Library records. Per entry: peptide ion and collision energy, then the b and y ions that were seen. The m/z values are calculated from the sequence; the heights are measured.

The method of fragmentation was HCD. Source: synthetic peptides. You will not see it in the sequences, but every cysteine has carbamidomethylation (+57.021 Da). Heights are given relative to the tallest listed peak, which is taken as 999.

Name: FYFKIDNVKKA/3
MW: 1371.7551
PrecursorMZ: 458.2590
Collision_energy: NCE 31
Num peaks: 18
218.150 450 y2
223.160 20 y4²⁺
280.182 60 y5²⁺
311.139 270 b2
337.695 30 y6²⁺
346.245 210 y3
394.237 50 y7²⁺
445.313 60 y4
458.285 519 y8²⁺
531.819 999 y9²⁺
559.356 100 y5
613.351 519 y10²⁺
674.383 250 y6
787.467 400 y7
814.413 20 b6
915.562 120 y8
928.456 10 b7
1062.631 10 y9

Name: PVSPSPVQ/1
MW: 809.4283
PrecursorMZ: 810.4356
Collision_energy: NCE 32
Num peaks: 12
147.076 270 y1
197.128 280 b2
246.145 80 y2
284.160 320 b3
343.198 999 y3
381.213 300 b4
430.230 210 y4
468.245 360 b5
527.282 669 y5
565.298 40 b6
614.314 310 y6
664.366 170 b7

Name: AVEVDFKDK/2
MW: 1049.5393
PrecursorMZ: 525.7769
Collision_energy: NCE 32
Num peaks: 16
147.113 50 y1
171.113 639 b2
262.140 100 y2
300.155 200 b3
326.669 20 y5²⁺
376.203 20 y6²⁺
390.235 130 y3
399.224 20 b4
440.724 90 y7²⁺
490.258 120 y8²⁺
537.303 280 y4
652.330 390 y5
751.398 470 y6
880.441 999 y7
904.441 20 b8
979.509 30 y8

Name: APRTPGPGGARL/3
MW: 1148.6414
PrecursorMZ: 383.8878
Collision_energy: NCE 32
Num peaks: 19
169.097 10 b2
213.627 30 b4²⁺
262.153 20 b5²⁺
285.672 380 y6²⁺
288.203 10 y2
290.664 40 b6²⁺
325.198 60 b3
359.240 20 y3
362.709 10 y8²⁺
416.262 200 y4
426.246 170 b4
473.283 999 y5
491.283 140 y10²⁺
539.809 430 y11²⁺
570.336 310 y6
580.320 729 b6
627.357 180 y7
724.410 40 y8
825.458 20 y9

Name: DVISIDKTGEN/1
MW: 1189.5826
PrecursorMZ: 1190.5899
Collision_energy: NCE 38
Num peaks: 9
133.061 40 y1
215.103 999 b2
328.187 410 b3
415.219 310 b4
420.173 30 y4
548.267 140 y5
663.294 70 y6
863.411 20 y8
872.472 50 b8

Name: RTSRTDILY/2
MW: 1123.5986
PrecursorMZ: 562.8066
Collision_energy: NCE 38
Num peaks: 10
182.081 100 y1
251.148 30 b4²⁺
295.165 50 y2
301.672 20 b5²⁺
345.188 10 b3
359.186 999 b6²⁺
415.728 90 b7²⁺
472.270 80 b8²⁺
867.457 20 y7
968.505 30 y8

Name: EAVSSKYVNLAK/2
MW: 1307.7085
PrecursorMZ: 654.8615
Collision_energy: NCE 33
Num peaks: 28
147.113 480 y1
201.087 999 b2
218.150 450 y2
300.155 190 b3
331.234 110 y3
387.187 60 b4
418.255 40 y7²⁺
432.727 10 b8²⁺
445.277 240 y4
461.771 70 y8²⁺
474.219 20 b5
489.748 40 b9²⁺
505.287 400 y9²⁺
544.345 170 y5
554.822 380 y10²⁺
590.340 210 y11²⁺
602.314 40 b6
707.409 400 y6
765.378 140 b7
835.504 170 y7
864.446 80 b8
922.536 270 y8
978.489 120 b9
1009.568 579 y9
1091.573 60 b10
1108.636 120 y10
1162.610 40 b11
1179.673 20 y11

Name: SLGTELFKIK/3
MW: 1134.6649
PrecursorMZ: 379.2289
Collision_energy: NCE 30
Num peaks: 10
147.113 681 y1
201.123 409 b2
260.197 590 y2
388.292 454 y3
389.247 318 y6²⁺
439.771 136 y7²⁺
468.282 363 y8²⁺
535.360 999 y4
648.444 908 y5
777.487 772 y6

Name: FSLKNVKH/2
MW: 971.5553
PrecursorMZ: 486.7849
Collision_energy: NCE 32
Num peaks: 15
156.077 999 y1
235.108 120 b2
284.172 40 y2
313.193 30 y5²⁺
369.735 90 y6²⁺
383.240 40 y3
413.251 170 y7²⁺
476.287 40 b4
497.283 100 y4
590.330 110 b5
625.378 140 y5
689.398 190 b6
738.462 100 y6
817.493 80 b7
825.494 80 y7

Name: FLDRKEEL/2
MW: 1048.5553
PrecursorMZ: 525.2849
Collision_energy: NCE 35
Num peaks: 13
132.102 140 y1
261.160 70 b2
337.695 40 y5²⁺
395.209 250 y6²⁺
451.751 220 y7²⁺
459.738 300 b7²⁺
518.282 50 y4
532.288 50 b4
660.383 160 b5
674.383 130 y5
789.410 999 y6
902.494 330 y7
918.468 120 b7